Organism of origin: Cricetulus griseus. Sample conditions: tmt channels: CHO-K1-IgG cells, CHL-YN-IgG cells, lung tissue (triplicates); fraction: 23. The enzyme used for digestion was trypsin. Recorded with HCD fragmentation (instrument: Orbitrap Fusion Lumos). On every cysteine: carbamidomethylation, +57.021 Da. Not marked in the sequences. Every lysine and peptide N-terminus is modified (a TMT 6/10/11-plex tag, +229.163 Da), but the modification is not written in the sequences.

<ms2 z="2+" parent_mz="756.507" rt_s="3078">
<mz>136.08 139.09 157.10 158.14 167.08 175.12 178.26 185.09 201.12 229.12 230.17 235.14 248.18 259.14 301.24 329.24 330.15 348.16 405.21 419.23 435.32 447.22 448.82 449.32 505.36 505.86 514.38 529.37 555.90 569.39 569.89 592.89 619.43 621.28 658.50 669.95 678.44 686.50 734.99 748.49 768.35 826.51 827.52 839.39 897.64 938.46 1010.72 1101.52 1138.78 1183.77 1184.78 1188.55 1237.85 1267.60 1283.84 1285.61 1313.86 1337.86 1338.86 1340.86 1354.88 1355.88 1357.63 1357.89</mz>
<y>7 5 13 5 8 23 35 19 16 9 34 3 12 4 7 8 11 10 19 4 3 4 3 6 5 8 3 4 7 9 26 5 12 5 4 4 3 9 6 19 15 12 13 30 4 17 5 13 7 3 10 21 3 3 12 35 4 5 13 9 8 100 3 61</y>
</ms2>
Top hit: VKPLLQVTR, probability 90%
Chemical formula: C64[13C]8H128N16[15N]2O16 | Cleavages seen: 6 of 8 | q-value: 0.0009 | Precursor neutral mass: 1510.999 Da | Residues the ladder does not order: P3-L4, V7-T8
Annotated peaks: y1 at 175.12 | tag ion at 230.17 | y2-NH3 at 259.14 | a1 at 301.24 | b1 at 329.24 | b4^2 at 448.82 | b5^2 at 505.36 | b6^2 at 569.39 | a2 at 658.50 | b2 at 686.50 | y7 at 826.51 | y8 at 1183.77